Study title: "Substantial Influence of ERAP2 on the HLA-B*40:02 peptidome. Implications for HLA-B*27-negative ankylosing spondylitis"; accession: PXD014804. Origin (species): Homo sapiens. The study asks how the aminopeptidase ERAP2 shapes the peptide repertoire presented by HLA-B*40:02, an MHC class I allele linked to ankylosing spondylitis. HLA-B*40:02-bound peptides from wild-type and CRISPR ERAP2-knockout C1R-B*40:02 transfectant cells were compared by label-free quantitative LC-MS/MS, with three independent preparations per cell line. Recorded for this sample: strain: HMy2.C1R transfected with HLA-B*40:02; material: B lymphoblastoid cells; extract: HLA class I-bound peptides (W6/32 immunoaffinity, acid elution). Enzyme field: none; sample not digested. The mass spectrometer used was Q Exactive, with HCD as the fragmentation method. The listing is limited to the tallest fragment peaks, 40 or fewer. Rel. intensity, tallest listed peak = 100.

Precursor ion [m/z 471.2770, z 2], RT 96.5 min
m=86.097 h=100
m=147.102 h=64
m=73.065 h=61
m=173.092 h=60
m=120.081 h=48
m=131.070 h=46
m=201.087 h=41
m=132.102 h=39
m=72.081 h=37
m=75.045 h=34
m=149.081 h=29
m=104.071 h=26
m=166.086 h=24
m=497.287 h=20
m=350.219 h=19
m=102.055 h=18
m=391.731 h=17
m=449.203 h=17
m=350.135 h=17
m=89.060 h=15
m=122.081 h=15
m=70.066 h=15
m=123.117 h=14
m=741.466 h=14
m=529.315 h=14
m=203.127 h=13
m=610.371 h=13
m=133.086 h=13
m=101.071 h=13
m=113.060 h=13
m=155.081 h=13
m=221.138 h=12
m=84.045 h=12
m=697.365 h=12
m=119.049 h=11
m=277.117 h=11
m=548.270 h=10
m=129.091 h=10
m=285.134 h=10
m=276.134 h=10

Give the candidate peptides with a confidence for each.
AELVHFLL
Probability correct: 99%

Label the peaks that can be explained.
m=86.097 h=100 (immonium L/I)
m=147.102 h=64 (n/a)
m=73.065 h=61 (n/a)
m=173.092 h=60 (a2)
m=120.081 h=48 (immonium F)
m=131.070 h=46 (n/a)
m=201.087 h=41 (b2)
m=132.102 h=39 (y1)
m=72.081 h=37 (immonium V)
m=75.045 h=34 (n/a)
m=149.081 h=29 (n/a)
m=104.071 h=26 (n/a)
m=166.086 h=24 (n/a)
m=497.287 h=20 (int(LVHF))
m=350.219 h=19 (int(LVH))
m=102.055 h=18 (immonium E)
m=391.731 h=17 (n/a)
m=449.203 h=17 (n/a)
m=350.135 h=17 (n/a)
m=89.060 h=15 (n/a)
m=122.081 h=15 (n/a)
m=70.066 h=15 (n/a)
m=123.117 h=14 (n/a)
m=741.466 h=14 (y6)
m=529.315 h=14 (y4)
m=203.127 h=13 (n/a)
m=610.371 h=13 (n/a)
m=133.086 h=13 (n/a)
m=101.071 h=13 (n/a)
m=113.060 h=13 (n/a)
m=155.081 h=13 (n/a)
m=221.138 h=12 (n/a)
m=84.045 h=12 (immonium E-H2O)
m=697.365 h=12 (b6)
m=119.049 h=11 (n/a)
m=277.117 h=11 (n/a)
m=548.270 h=10 (n/a)
m=129.091 h=10 (n/a)
m=285.134 h=10 (n/a)
m=276.134 h=10 (n/a)